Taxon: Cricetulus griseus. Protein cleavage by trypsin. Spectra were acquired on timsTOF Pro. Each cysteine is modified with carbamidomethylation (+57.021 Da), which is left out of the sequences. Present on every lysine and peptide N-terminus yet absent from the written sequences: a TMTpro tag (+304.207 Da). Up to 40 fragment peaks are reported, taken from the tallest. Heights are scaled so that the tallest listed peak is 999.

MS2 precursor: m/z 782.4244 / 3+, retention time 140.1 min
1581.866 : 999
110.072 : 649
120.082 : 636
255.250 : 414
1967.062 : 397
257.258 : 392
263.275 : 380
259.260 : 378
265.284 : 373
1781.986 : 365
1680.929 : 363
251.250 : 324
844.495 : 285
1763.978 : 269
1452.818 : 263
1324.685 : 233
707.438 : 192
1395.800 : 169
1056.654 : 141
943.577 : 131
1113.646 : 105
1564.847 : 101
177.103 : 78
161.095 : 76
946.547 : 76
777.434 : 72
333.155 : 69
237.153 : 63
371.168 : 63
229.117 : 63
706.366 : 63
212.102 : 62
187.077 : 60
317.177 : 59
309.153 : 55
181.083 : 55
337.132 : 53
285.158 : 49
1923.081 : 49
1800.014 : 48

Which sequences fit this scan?
#1 VVGFHVLGPNAGEVTQGFAAA - 99%

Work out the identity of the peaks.
110.072 → immonium H
120.082 → immonium F
161.095 → y2
212.102 → int(PN)
229.117 → int(EV)
333.155 → int(QGF)
707.438 → b4
844.495 → b5
943.577 → b6
1056.654 → b7
1395.800 → b11
1452.818 → b12
1564.847 → b13-NH3
1581.866 → b13
1680.929 → b14
1763.978 → b15-H2O
1781.986 → b15
1967.062 → b17